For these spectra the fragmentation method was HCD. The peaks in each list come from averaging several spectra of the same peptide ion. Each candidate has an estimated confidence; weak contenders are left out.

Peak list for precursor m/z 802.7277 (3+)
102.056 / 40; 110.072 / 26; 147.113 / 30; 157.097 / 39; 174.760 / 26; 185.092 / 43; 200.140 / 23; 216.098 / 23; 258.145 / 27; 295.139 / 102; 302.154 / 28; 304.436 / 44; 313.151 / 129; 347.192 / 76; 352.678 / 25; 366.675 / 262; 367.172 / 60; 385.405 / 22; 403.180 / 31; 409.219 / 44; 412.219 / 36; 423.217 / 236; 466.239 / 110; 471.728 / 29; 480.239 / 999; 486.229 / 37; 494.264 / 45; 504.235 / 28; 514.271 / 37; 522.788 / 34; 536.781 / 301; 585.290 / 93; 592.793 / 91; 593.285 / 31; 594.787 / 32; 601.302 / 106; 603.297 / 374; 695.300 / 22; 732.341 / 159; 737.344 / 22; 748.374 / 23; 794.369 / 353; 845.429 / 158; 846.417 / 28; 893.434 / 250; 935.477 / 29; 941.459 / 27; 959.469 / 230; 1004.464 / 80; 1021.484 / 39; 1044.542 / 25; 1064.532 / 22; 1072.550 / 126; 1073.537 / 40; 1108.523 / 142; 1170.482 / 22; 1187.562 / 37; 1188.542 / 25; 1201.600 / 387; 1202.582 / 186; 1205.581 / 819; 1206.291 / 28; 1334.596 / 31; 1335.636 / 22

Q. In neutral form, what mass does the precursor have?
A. Multiplying (m/z − 1.00728) by 3 gives a neutral mass of 2405.161 Da.

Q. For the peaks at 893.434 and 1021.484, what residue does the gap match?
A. The gap equals 128.050 and corresponds to glutamine (Q), which has a residue mass of 128.059.

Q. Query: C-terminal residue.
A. Lysine, i.e. K.

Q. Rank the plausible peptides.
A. HGAHTVELNLEPSQVGNEFAEK, 99%

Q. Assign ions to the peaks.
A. [(480.239, "b_9++"), (1205.581, "y_11"), (1201.600, "b_11"), (603.297, "b_6"), (794.369, "y_7"), (536.781, "b_10++"), (366.675, "b_7++"), (893.434, "y_8"), (423.217, "b_8++"), (959.469, "b_9"), (732.341, "b_7"), (845.429, "b_8"), (1108.523, "y_10"), (313.151, "PSQ internal"), (1072.550, "b_10"), (601.302, "b_11++"), (295.139, "PSQ-H2O internal"), (585.290, "b_6-H2O"), (592.793, "b_11-NH3++"), (1004.464, "y_9-NH3"), (347.192, "y_3"), (367.172, "GAHT internal"), (494.264, "y_4"), (409.219, "AHTV internal"), (185.092, "PS internal"), (1073.537, "b_10 isotope"), (102.056, "immonium E"), (157.097, "VG internal"), (1021.484, "y_9"), (1187.562, "y_11-H2O"), (486.229, "b_5-H2O"), (412.219, "PSQV internal"), (594.787, "y_11-NH3++"), (593.285, "b_11-NH3++ isotope"), (403.180, "b_4"), (147.113, "y_1"), (471.728, "b_9-NH3++"), (302.154, "b_6++"), (504.235, "b_5"), (258.145, "y_2-H2O"), (941.459, "b_9-H2O"), (110.072, "immonium H"), (1188.542, "y_11-NH3"), (216.098, "SQ internal"), (748.374, "b_14-H2O++"), (737.344, "y_6")]